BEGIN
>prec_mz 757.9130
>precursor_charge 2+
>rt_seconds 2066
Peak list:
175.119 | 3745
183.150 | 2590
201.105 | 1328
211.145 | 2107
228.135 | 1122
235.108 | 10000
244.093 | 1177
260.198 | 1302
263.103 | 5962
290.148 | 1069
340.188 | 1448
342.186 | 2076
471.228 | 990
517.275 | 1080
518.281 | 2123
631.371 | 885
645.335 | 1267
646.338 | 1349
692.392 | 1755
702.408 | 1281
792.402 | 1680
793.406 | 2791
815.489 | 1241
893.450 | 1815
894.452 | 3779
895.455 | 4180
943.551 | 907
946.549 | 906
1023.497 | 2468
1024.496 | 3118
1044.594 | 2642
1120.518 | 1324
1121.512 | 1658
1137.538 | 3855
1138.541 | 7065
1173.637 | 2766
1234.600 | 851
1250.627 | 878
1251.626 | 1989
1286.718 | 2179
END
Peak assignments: 201.105 = a2; 260.198 = y2; 340.188 = PLE internal; 342.186 = b3; 471.228 = b4; 518.281 = y4; 631.371 = y5; 692.392 = y12(2+); 702.408 = y6; 815.489 = y7; 943.551 = y8; 1044.594 = y9; 1173.637 = y10; 1286.718 = y11
Assignment: MPLETQLAIEEIK, probability 90%; MPLETQLALEEIK, probability 5%
Mass alone cannot separate the I and L versions.
Mods: none | Precursor mass error: +3.5 ppm | Intensity explained: 25% | Neutral mass: 1513.811 Da | Residues the ladder does not order: I12-K13
Probably mixed in: DFLNETFQNIDR, charge 2, m/z 756.36; its peaks: 175.119 = y1; 263.103 = b2; 290.148 = y2; 517.275 = y4; 645.335 = y5; 792.402 = y6; 893.450 = y7

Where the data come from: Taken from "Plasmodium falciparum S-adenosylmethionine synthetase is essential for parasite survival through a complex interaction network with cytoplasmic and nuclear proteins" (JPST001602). The sample: organism: Plasmodium falciparum; strain: NF54; extract: streptavidin pull-down of biotinylated proteins; method: nanoLC-MS/MS Orbitrap Exploris 480 DDA positive mode. Proteins were subjected to digestion with trypsin. For these spectra the fragmentation method was HCD.